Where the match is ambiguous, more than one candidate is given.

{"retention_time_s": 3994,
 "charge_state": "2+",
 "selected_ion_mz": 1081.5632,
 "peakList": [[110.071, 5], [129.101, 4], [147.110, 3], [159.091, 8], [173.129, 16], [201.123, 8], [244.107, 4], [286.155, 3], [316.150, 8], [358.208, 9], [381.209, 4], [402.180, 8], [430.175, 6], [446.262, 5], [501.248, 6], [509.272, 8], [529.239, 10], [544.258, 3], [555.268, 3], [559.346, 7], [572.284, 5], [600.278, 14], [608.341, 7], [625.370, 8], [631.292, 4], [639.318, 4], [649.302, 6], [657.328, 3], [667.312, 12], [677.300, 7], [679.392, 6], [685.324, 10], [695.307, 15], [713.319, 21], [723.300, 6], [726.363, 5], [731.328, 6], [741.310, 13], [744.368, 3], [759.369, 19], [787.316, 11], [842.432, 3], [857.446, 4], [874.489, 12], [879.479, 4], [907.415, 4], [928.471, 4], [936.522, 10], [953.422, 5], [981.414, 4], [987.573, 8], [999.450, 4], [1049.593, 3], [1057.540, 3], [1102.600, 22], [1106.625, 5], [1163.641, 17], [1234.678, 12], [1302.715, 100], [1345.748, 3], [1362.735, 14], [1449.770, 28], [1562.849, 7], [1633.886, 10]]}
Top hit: AGDWVAISGAAGGLGSLAVQYAK
Certainty: confident, 99%
Alternatives: -
Modified residues: none; Molecular formula: C97H152N26O30; Calculated monoisotopic mass: 2161.1168 Da; Precursor error: -2.3 ppm; Bond coverage: 13 of 22; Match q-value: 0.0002; Precursor neutral mass: 2161.112 Da; Stretches of unproven order: A1-W4, G9-A10, G15-A18, Y21-K23
Fragment assignments: 129.101: y1-H2O | 159.091: Imm-W | 201.123: y2-NH3 | 381.209: y3 | 402.180: a4 | 430.175: b4 | 501.248: a5 | 509.272: y4 | 529.239: b5 | 572.284: a6 | 600.278: b6 | 608.341: y5 | 936.522: y9 | 1049.593: y10 | 1106.625: y11 | 1163.641: y12 | 1234.678: y13 | 1362.735: y15 | 1449.770: y16 | 1562.849: y17 | 1633.886: y18

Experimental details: Proteolysis: trypsin.